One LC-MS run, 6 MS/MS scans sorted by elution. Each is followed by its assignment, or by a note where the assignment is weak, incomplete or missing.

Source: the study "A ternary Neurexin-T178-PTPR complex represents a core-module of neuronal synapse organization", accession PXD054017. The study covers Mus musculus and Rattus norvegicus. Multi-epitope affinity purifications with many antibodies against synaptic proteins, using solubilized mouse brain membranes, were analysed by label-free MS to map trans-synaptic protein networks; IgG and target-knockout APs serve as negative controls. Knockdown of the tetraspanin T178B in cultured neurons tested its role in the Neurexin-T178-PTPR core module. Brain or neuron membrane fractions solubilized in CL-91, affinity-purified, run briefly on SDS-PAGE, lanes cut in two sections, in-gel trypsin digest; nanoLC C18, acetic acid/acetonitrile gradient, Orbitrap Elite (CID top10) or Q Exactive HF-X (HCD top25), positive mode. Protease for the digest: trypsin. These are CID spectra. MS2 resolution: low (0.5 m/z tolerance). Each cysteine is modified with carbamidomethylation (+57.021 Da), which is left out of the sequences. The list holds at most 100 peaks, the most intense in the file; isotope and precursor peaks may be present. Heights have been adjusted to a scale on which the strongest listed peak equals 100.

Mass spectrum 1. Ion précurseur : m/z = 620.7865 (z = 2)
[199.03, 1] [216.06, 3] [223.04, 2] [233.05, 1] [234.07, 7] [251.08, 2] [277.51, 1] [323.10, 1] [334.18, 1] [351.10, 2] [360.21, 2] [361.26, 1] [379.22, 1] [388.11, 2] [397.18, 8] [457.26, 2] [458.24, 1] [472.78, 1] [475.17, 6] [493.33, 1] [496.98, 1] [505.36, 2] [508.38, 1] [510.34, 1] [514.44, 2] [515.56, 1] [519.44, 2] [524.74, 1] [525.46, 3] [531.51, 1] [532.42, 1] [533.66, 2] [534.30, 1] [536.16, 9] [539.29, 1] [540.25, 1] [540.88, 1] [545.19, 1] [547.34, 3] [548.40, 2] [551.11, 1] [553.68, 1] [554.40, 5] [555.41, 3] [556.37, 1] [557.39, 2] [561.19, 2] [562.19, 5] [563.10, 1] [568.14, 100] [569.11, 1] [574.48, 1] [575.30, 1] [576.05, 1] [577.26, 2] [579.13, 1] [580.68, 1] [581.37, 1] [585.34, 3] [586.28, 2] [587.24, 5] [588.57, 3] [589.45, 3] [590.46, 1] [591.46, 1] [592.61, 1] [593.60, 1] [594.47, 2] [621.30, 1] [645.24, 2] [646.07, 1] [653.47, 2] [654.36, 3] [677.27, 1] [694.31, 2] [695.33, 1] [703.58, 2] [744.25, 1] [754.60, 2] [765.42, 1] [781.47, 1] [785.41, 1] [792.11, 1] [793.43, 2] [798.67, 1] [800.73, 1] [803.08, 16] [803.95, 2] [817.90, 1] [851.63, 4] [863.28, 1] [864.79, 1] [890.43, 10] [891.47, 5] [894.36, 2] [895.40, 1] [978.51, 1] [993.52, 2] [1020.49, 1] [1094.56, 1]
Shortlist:
1) (fo)-ANHPMDAEVTK | outside chance, 30%
2) other | favoured, 70%
Assignments:
  351.10 b3
  397.18 y7^2
  514.44 y9^2
  547.34 y5
  562.19 b5-17
  563.10 b5-17 iso1
  645.24 y6-17
  646.07 y6-17 iso1
  694.31 b6
  695.33 b6 iso1
  890.43 y8
  891.47 y8 iso1
  894.36 b8
  895.40 b8 iso1
  993.52 b9

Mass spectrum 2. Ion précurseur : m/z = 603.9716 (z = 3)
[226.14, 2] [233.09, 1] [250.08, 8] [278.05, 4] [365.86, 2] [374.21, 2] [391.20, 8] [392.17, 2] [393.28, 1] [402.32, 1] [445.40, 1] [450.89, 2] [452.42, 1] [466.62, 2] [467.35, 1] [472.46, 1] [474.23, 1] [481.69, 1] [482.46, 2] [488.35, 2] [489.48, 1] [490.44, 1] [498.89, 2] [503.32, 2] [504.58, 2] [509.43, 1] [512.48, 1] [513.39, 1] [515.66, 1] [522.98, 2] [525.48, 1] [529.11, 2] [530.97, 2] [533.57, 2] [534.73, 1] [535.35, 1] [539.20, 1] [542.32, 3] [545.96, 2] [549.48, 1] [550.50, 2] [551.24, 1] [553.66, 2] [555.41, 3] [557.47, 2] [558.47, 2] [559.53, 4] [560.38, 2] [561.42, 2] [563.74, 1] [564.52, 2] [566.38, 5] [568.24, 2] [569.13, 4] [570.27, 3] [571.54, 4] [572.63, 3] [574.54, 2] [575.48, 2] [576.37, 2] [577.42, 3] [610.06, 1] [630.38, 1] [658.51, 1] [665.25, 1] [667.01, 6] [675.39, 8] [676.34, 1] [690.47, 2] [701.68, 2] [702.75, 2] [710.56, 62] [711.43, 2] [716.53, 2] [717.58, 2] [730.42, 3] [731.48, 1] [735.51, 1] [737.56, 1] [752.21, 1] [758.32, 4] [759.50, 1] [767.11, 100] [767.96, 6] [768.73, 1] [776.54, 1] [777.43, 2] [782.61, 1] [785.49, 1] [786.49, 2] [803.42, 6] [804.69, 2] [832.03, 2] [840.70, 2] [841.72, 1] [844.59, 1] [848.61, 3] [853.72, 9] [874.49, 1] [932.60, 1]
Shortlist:
1) NYISNSAQSN(deam)GAVVKEK | probable, 90%
2) NYISNSAQ(deam)SNGAVVKEK | outside chance, 5%
The fragments leave the site open.
Modified residues: deamidation on N10 | Monoisotopic mass: 1808.8905 Da
Assignments (top candidate):
  250.08 a2
  278.05 b2
  391.20 b3
  392.17 b3 iso1
  503.32 y4
  667.01 y13^2
  710.56 y14^2
  730.42 y7
  731.48 y7 iso1
  767.11 y15^2
  848.61 y16^2

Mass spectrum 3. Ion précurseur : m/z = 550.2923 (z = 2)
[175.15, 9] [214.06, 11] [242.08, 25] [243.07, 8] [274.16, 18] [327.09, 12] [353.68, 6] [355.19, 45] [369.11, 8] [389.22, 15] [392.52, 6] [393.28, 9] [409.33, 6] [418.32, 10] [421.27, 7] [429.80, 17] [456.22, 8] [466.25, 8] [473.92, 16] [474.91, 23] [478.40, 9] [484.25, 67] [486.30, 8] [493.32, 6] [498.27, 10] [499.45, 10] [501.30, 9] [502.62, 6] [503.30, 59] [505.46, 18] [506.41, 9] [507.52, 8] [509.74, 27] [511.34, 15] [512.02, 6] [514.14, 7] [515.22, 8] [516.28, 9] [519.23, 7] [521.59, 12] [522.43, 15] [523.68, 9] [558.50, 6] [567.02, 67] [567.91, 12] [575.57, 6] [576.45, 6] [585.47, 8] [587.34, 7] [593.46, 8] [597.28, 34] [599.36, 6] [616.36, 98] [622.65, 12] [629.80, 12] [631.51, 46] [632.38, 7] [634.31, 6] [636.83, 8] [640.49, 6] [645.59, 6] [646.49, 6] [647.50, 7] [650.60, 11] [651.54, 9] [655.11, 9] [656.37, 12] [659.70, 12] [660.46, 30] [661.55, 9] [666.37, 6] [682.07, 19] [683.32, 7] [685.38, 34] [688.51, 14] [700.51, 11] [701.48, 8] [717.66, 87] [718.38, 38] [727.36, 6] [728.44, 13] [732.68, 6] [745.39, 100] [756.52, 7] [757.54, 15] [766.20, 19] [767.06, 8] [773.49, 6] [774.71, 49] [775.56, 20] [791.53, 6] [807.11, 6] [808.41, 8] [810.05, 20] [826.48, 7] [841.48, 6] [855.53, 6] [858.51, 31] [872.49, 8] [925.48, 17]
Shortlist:
1) (fo)-NVLELNDVR | probable, 90%
Modified residues: formylation on the N-terminus | Monoisotopic mass: 1098.5669 Da
Assignments:
  175.15 y1
  214.06 a2
  242.08 b2
  274.16 y2
  355.19 b3
  389.22 y3
  429.80 y7^2
  466.25 b4-18
  484.25 b4
  503.30 y4
  597.28 b5
  599.36 y5-17
  616.36 y5
  727.36 y6-18
  745.39 y6
  808.41 b7-18
  826.48 b7
  841.48 y7-17
  858.51 y7
  925.48 b8

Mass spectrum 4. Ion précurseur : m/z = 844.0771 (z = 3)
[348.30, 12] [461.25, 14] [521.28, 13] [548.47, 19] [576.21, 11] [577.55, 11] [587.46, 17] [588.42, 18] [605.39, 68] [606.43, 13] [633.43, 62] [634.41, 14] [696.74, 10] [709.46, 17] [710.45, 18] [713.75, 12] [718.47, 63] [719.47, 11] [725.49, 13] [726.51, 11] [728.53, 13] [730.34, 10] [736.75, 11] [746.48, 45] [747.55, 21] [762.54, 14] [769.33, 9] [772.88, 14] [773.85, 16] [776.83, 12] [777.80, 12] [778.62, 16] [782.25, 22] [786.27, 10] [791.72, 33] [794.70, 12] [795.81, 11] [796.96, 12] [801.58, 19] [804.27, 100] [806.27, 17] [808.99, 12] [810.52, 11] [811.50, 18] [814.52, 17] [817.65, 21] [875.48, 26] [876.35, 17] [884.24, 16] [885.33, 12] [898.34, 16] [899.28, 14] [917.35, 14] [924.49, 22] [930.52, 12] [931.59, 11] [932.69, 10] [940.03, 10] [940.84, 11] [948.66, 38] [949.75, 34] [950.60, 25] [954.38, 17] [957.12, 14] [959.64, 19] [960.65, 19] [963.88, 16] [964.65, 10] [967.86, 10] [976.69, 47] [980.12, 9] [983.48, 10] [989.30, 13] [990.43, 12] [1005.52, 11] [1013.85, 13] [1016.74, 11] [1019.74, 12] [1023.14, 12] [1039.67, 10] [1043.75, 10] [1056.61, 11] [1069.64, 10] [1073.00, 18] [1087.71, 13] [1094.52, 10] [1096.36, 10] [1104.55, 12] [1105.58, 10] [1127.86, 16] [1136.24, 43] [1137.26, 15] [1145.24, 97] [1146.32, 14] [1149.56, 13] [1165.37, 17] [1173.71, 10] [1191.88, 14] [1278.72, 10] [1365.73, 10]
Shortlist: none found

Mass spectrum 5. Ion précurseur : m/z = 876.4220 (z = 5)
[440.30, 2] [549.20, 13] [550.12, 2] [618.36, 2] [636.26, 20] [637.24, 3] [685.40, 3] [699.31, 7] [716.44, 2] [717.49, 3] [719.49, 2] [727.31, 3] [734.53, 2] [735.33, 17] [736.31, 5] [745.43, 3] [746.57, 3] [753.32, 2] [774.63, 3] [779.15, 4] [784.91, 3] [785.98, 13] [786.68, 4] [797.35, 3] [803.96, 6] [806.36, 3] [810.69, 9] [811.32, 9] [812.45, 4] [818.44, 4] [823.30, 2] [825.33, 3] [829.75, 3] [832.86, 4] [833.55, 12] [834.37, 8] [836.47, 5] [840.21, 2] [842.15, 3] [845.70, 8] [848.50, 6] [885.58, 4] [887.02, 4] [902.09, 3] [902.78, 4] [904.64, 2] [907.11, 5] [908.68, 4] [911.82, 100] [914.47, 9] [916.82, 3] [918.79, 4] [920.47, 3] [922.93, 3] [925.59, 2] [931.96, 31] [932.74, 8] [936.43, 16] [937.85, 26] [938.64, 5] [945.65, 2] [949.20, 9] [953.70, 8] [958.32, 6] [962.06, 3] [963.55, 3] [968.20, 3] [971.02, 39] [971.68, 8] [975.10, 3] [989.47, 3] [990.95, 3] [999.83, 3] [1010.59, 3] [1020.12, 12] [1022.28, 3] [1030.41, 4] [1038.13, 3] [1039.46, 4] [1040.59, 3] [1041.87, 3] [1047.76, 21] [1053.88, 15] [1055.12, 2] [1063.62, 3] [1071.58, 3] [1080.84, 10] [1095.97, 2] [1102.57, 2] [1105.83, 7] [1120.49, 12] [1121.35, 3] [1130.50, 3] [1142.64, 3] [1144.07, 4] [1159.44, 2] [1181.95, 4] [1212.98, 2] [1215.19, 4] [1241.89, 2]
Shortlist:
1) LWDFRDPSIHSVN(deam)VFQGHTDTVTSAVFTVGDNVVSGSDDR | uncertain, 40%
2) LWDFRDPSIHSVNVFQGHTDTVTSAVFTVGDNVVSGSDDR picked at isotope +1 | outside chance, 25%
3) LWDFRDPSIHSVNVFQGHTDTVTSAVFTVGDN(deam)VVSGSDDR | outside chance, 10%
4) LWDFRDPSIHSVNVFQ(deam)GHTDTVTSAVFTVGDNVVSGSDDR | outside chance, 5%
5) other | outside chance, 20%
Assignments (top candidate):
  549.20 y5
  550.12 y5 iso1
  636.26 y6
  637.24 y6 iso1
  735.33 y7
  736.31 y7 iso1
  914.47 b24^3
  971.02 b26^3
  1020.12 b27^3
  1053.88 b28^3
  1120.49 y11
  1121.35 y11 iso1
  1130.50 b9

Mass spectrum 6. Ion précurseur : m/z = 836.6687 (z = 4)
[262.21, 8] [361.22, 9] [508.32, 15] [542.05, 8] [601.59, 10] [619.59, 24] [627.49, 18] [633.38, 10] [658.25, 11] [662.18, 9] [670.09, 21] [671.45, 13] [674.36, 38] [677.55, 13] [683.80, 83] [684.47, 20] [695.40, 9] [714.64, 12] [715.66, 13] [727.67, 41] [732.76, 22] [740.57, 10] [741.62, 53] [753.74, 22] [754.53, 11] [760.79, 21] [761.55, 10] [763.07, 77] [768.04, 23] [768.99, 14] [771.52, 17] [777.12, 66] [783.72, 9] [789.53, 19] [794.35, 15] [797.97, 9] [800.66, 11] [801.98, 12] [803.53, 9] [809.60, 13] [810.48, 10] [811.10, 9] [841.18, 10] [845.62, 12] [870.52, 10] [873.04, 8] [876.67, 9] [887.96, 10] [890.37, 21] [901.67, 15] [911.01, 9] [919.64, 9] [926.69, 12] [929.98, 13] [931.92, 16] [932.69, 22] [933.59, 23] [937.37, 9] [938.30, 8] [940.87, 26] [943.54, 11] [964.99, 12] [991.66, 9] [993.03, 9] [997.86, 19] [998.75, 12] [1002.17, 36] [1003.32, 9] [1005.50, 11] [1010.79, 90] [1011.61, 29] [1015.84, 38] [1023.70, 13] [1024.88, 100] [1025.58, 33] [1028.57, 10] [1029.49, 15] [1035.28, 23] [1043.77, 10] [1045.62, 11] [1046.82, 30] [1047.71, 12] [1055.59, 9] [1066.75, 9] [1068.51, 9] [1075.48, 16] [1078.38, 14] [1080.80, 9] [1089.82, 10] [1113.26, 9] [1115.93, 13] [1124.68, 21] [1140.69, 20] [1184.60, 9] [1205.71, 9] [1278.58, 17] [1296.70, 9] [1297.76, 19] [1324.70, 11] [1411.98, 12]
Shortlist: no confident match